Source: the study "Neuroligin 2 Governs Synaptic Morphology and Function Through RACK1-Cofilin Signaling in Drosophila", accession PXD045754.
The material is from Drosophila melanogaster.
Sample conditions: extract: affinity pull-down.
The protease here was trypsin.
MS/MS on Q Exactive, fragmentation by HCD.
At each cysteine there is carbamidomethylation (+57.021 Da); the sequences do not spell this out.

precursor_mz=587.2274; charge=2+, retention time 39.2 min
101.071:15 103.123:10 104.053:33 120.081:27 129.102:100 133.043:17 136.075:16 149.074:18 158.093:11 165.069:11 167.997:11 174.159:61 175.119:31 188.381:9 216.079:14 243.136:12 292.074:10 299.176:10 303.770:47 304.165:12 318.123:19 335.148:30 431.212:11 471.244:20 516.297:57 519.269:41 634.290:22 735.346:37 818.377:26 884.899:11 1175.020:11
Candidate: MCM(ox)TDALCR
Probability: 90%
Not ruled out: M(ox)CMTDALCR, probability 10%
PTMs: oxidation on M3
Theoretical neutral mass: 1172.4447 Da
Error: -3.8 ppm
Cleavages seen: 6 of 8
Source protein: Dipeptidase B, isoform A (Dip-B, Q9VFQ9)
Precursor neutral mass: 1172.440 Da
Order not fixed by the main ion series: M1-C2, A6-L7
Fragment ions for the leading candidate:
y4 519.269
y6 735.346
Imm-M 104.053
y1 175.119
y2 335.148
y7-CH4SO 818.377
y5 634.290
y2-NH3 318.123
Imm-C(cam) 133.043
y3-NH3 431.212
y1-NH3 158.093
b2 292.074